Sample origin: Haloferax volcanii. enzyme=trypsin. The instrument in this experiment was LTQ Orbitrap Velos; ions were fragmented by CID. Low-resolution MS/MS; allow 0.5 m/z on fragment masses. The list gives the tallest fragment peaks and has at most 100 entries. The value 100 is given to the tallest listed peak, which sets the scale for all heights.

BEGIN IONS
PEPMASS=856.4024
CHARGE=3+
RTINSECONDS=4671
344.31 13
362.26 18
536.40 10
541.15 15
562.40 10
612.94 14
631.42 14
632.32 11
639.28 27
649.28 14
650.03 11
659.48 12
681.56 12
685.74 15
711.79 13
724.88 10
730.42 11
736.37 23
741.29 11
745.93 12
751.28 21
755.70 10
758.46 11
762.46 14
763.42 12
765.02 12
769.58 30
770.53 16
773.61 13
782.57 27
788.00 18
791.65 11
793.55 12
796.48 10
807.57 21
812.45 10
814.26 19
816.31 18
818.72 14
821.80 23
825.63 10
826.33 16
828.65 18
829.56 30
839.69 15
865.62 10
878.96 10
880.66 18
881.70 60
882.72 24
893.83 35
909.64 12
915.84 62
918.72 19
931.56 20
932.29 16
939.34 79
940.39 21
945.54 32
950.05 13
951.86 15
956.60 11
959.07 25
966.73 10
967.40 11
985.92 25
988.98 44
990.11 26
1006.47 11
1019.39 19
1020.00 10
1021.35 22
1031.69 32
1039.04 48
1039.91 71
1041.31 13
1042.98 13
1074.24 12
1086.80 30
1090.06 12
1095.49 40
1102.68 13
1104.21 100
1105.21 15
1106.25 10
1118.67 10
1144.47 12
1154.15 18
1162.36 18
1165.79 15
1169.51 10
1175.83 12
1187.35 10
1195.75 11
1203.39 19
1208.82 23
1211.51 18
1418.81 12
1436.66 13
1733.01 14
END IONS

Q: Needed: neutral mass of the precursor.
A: Multiplying (m/z − 1.00728) by 3 gives a neutral mass of 2566.185 Da.

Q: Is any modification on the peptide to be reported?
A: Yes, as follows: oxidation on M1.

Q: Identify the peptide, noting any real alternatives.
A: M[Oxidation]DVETVDGFSGHADRQGLENFVK, probability 0.95

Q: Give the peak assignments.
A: 939.34 -> y17^2+, 988.98 -> y18^2+, 1039.04 -> y19^2+, 362.26 -> b3, 966.73 -> b18^2+, 736.37 -> y13^2+ or y20^3+, 881.70 -> y16^2+ or b16^2+

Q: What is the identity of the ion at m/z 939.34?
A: m/z 939.34 corresponds to y17^2+, i.e. the last 17 residues (DGFSGHADRQGLENFVK), charge 2+.

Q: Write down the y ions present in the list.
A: y17, y18 and y19.